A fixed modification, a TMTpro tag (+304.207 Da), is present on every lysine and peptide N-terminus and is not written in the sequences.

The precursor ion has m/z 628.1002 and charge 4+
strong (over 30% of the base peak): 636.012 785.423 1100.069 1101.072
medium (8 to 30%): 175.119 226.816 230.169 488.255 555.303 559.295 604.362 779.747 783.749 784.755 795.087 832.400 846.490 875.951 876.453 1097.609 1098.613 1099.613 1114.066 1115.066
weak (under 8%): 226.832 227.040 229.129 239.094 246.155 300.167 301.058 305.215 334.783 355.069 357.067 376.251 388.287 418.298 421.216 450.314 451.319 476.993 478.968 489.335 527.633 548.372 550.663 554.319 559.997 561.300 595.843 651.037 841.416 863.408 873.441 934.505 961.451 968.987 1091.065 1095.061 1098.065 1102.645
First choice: LADLEKRNEAAMAGGGAAR (0.99)
Modified residues: only the fixed ones; Formula: C93[13C]14H183N29[15N]4O33S; Precursor error: -0.4 ppm; Share of listed intensity explained: 28%; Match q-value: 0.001; From protein: Propionyl-CoA carboxylase beta chain (pccB, Q6MGR4); Position in protein: 13-31; Taxon: Bdellovibrio bacteriovorus; Precursor neutral mass: 2508.372 Da; Order not fixed by the main ion series: L4-E5, K6-R7, A10-M12, G14-A17
Annotated peaks:
175.119,y1 +R
246.155,y2 +A
488.255,y6
559.295,y7 +A
832.400,y10 +AAM
961.451,y11 +E
555.303,y14+++ +KRN
636.012,y16+++ +LE
418.298,b1 +L
489.335,b2 +A
604.362,b3 +D
846.490,b5 +LE
478.968,b7+++ +KR
559.997,b9+++ +NE
651.037,b12+++ +AAM
229.129,y2-NH3
300.167,y3-NH3
305.215,tag ion

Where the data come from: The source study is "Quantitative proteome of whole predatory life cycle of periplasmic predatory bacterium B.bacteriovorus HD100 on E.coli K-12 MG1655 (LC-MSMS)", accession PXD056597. Sample: Bdellovibrio bacteriovorus HD100. Sample conditions: strain: HD100 and K-12 MG1655; material: cell pellet; genotype: wild type; medium: Ca/HEPES buffer. The protease here was trypsin. The instrument used was Orbitrap Fusion Lumos.